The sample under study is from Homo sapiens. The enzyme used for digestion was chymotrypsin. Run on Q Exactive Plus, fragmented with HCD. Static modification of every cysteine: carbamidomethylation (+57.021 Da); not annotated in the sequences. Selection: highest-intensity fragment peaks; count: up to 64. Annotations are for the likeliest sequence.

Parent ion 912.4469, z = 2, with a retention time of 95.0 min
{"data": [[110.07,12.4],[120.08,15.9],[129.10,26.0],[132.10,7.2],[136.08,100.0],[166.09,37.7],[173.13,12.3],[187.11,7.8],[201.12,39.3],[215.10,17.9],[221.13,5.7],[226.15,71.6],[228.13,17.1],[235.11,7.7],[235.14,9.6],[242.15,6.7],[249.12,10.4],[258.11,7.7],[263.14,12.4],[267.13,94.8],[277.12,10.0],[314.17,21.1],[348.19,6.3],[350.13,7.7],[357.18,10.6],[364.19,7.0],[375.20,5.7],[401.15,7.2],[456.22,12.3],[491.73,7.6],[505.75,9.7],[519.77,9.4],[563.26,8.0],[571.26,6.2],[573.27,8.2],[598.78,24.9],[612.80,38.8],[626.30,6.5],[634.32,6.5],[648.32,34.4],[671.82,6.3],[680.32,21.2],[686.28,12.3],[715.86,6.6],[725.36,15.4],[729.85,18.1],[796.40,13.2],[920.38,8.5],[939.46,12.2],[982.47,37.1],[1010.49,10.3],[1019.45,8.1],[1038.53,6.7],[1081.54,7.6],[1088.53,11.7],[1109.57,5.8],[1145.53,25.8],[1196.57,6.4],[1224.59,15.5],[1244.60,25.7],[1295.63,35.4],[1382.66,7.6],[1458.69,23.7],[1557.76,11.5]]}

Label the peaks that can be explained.
* 166.09 = y1 +F
* 267.13 = y2 +T
* 215.10 = b2 +VD
* 314.17 = b3 +V
* 939.46 = b9
* 1038.53 = b10 +V
* 519.77 = b10++
* 1109.57 = b11 +A
* 1224.59 = b12 +D
* 612.80 = b12++
* 1295.63 = b13 +A
* 648.32 = b13++
* 1458.69 = b14 +Y
* 729.85 = b14++
* 1557.76 = b15 +V
* 249.12 = y2-H2O
* 348.19 = y3-H2O
* 187.11 = a2
* 173.13 = internal VT-CO
* 201.12 = internal VT
* 226.15 = internal PK
* 235.11 = internal AY
* 235.14 = internal YV-CO
* 258.11 = internal ADA
* 263.14 = internal YV
* 350.13 = internal DAY
* 357.18 = internal VADA
* 364.19 = internal YVT
* 401.15 = internal PGMD
* 626.30 = internal PKPGMD
* 120.08 = immonium F
* 136.08 = immonium Y

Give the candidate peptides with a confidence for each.
VDVPKPGMDVADAYVTF (0.99)

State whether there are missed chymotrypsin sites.
1 skipped, after Y14.

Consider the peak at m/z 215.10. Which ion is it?
m/z 215.10 is due to b2, that is, the first 2 residues (VD), charge 1+.

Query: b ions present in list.
b2, b3, b9, b10, b11, b12, b13, b14 and b15.

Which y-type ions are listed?
y1 and y2.